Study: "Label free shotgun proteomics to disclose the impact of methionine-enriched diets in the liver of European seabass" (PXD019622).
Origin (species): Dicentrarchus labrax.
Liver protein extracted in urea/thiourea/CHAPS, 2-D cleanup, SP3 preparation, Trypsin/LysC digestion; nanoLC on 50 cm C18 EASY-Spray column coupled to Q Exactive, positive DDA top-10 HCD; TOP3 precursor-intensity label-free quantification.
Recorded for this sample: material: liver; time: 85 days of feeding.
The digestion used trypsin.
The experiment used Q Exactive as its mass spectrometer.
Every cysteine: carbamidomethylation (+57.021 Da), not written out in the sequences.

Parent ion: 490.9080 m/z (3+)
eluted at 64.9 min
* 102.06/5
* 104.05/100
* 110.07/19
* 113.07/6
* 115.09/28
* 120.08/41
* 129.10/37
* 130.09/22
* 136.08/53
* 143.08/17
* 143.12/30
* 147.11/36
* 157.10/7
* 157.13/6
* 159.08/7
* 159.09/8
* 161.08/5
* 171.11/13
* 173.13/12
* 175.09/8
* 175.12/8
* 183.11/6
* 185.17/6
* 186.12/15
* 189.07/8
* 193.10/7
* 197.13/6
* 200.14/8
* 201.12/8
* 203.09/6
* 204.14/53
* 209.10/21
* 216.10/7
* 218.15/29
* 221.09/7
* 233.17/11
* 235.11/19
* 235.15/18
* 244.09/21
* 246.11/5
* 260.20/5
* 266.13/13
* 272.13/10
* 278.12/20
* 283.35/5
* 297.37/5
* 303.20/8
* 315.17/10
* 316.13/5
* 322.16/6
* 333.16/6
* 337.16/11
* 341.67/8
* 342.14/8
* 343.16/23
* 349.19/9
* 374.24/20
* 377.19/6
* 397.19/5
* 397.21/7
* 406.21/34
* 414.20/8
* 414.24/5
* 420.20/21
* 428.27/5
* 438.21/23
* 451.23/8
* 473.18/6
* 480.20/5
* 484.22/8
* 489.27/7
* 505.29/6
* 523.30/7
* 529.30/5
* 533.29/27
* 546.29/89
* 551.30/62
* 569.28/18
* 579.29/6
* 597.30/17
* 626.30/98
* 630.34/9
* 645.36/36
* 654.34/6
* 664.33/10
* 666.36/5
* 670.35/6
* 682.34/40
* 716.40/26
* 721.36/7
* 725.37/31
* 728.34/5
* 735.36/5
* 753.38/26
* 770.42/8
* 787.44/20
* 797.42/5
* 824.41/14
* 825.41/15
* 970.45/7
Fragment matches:
m/z 147.11: y1+
m/z 218.15: y2+
m/z 349.19: y3+
m/z 406.21: y4+
m/z 569.28: y5+
m/z 626.30: y6+
m/z 725.37: y7+
m/z 970.45: y10+
m/z 143.08: b2+
m/z 129.10: y1-H2O+
m/z 130.09: y1-NH3+
m/z 200.14: y2-H2O+
m/z 201.12: y2-NH3+
m/z 597.30: b8-H2O+
m/z 728.34: b9-H2O+
m/z 115.09: a2+
m/z 216.10: int(GTG)
m/z 246.11: int(SGT)
m/z 278.12: int(GYG)
m/z 377.19: int(VGYG)
m/z 104.05: imm. M
m/z 136.08: imm. Y
Proposed sequence: AALSGTGGMVGYGMAK 99%
Calculated mass: 1469.7007 Da | Error: +1.0 ppm | Explained intensity: 36% | Cleavages seen: 9 of 15 | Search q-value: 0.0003 | Residues whose order the peaks leave open: L3-T6, G7-M9